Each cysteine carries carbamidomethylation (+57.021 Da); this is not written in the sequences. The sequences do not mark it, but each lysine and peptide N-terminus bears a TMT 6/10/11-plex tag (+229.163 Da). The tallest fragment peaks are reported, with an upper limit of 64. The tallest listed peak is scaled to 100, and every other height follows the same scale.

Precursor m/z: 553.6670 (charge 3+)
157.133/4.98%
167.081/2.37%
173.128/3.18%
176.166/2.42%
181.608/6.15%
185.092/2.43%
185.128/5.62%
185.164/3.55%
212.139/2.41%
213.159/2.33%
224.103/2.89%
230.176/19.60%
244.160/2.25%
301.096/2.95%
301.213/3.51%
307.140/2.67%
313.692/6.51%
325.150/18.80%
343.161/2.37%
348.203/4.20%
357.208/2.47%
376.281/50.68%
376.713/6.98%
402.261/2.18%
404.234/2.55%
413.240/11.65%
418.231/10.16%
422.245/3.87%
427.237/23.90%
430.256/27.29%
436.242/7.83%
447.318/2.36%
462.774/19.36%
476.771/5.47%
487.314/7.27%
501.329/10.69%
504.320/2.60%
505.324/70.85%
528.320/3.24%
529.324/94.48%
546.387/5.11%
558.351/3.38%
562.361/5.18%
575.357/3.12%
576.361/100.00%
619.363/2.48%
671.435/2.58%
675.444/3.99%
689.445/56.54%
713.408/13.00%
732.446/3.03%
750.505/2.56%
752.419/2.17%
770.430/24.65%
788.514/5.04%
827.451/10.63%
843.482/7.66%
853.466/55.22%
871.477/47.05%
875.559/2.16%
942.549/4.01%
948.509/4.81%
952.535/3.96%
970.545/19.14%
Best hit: AEVPSGTVLAEK
Match confidence: 99%
Formula: C68[13C]8H129N15[15N]2O23
Calculated monoisotopic mass: 1657.9656 Da
Bond coverage: 10 of 11
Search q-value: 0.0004
Protein match: Periplasmic murein peptide-binding protein MppA (mppA, P77348)
Location: 23-34
Peptide ends: one end was not made by the enzyme
Stretches of unproven order: P4-S5
Fragment matches: internal LA-CO = 157.133, internal PS-H2O = 167.081, internal PS = 185.092, internal LA = 185.128, y(2)-H2O++ = 244.160, b(1)+ = 301.213, y(1)+ = 376.281, a(2)+ = 402.261, b(2)+ = 430.256, y(2)-H2O+ = 487.314, a(3)+ = 501.329, y(2)+ = 505.324, b(3)+ = 529.324, y(3)-H2O+ = 558.351, y(3)+ = 576.361, y(4)-H2O+ = 671.435, y(4)+ = 689.445, b(5)+ = 713.408, b(6)-H2O+ = 752.419, b(6)+ = 770.430, y(5)+ = 788.514, a(7)+ = 843.482, b(7)-H2O+ = 853.466, b(7)+ = 871.477, a(8)+ = 942.549, b(8)-H2O+ = 952.535, b(8)+ = 970.545

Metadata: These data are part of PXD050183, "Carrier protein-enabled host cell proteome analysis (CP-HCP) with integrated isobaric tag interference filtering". Sampled organism(s): Escherichia coli. DH5-alpha E. coli grown in LB, lysed, trypsin-digested, TMT-labelled and multiplexed with varying carrier proteome and BSA; analysed on Orbitrap Fusion by data-dependent MS2 or SPS-MS3 with real-time search. Conditions of this sample: strain: DH5-alpha; material: cell lysate digest; medium: LB broth. Proteolytic enzyme: trypsin. Fragmentation was carried out by HCD, with Orbitrap Fusion as the instrument.